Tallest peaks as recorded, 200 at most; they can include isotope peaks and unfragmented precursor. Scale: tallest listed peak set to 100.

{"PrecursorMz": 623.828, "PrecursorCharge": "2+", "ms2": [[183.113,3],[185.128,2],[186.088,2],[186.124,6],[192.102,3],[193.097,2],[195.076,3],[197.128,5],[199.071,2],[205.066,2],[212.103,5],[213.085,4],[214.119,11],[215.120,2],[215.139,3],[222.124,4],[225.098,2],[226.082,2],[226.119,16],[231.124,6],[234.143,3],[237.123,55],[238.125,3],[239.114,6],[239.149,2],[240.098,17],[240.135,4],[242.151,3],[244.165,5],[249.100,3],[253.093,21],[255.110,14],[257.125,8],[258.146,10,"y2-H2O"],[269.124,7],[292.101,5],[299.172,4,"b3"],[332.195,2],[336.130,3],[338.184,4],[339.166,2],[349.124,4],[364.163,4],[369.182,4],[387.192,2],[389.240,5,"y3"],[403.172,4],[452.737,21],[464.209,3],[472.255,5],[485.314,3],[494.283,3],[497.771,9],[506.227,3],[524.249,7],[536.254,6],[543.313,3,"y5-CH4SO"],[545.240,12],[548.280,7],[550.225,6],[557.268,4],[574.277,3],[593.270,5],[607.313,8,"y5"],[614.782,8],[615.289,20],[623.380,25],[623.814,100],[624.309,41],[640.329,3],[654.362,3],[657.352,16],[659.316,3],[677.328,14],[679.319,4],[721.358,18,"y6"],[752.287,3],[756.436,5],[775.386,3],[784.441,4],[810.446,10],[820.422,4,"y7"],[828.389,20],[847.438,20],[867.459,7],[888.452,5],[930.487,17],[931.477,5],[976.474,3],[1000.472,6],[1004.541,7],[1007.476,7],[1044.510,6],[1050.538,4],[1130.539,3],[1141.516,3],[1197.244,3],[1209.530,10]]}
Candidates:
- AVQQVNAM[+15.9949]IEK - 90%
Chemical formula: C52H91N15O18S
Explained intensity: 6%
Backbone bonds with an ion: 5 of 10
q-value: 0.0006
From protein: Deoxyhypusine synthase (DHPS, P49366)
Measured neutral mass: 1245.641 Da

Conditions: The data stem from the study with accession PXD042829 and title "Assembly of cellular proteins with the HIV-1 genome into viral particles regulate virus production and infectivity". In terms of species, the sample is from Homo sapiens. Conditions of this sample: strain: SupT1; material: Flag immunoprecipitate from cell lysate. The sample was digested using trypsin. Instrument of acquisition: Q Exactive. Multiply charged fragments may be listed at their singly charged m/z, since the data were charge-deconvoluted.